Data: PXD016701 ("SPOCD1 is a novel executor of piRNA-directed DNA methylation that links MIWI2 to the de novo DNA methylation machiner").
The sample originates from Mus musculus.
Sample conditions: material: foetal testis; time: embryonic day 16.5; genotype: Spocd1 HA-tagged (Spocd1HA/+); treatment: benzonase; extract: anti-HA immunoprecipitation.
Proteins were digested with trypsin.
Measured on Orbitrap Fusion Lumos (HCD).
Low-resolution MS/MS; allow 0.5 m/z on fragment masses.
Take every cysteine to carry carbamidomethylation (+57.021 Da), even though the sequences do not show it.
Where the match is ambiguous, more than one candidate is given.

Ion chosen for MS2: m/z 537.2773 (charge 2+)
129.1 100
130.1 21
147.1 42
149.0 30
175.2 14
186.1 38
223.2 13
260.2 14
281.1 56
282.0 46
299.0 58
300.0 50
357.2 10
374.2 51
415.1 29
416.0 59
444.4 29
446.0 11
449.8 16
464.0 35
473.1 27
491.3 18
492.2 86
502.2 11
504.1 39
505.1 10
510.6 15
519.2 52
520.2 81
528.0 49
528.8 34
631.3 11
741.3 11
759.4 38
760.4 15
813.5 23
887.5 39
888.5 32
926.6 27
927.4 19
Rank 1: GKEDEGTPIK
Match confidence: 0.80
Other candidates: EQLAEELNK - 0.15
Different peptides fit this precursor.
Measured neutral mass: 1072.540 Da
Annotated peaks, taking the likeliest candidate: y1-H2O+ at 129.1; y1+ at 147.1; b2+ at 186.1; y2+ at 260.2; y3+ at 357.2; precursor-H2O++ at 528.0; y7-H2O+ at 741.3; y7+ at 759.4; y7+ isotope at 760.4